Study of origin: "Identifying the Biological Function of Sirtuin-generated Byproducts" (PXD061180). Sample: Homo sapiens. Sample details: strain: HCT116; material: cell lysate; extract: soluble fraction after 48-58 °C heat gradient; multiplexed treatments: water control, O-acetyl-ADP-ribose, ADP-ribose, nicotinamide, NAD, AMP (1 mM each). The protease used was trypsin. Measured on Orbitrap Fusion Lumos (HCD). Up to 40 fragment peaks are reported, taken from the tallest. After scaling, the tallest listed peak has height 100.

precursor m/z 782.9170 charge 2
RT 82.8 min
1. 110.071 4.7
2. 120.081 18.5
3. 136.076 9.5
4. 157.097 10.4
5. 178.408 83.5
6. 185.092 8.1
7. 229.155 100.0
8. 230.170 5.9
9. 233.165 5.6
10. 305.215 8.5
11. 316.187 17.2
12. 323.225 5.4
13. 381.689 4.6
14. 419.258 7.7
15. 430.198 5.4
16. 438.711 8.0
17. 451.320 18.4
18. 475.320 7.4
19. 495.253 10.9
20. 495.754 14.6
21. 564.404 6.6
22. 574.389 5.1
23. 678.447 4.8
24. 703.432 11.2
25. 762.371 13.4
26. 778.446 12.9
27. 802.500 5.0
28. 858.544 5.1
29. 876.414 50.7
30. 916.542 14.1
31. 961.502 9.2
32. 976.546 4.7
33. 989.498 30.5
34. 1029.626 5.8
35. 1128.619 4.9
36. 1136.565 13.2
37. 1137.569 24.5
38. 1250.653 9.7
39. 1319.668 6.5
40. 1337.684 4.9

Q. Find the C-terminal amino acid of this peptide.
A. That is leucine or isoleucine (L/I).

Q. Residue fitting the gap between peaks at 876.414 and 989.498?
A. A difference of 113.084 is observed; it matches leucine or isoleucine (L/I), residue mass 113.084.

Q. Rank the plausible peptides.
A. (tmtpro)-NNNDNIFLSPL
Estimated confidence: 0.99

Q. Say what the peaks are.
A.
m/z 120.08: imm. F
m/z 157.10: internal SP-CO
m/z 185.09: internal SP
m/z 229.16: y2
m/z 305.22: cleaved tag
m/z 316.19: y3
m/z 419.26: b1
m/z 762.37: b4
m/z 876.41: b5
m/z 961.50: a6
m/z 989.50: b6
m/z 1136.57: b7

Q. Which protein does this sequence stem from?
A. Antithrombin-III (SERPINC1, P41361, Bos taurus), residues 104 to 114.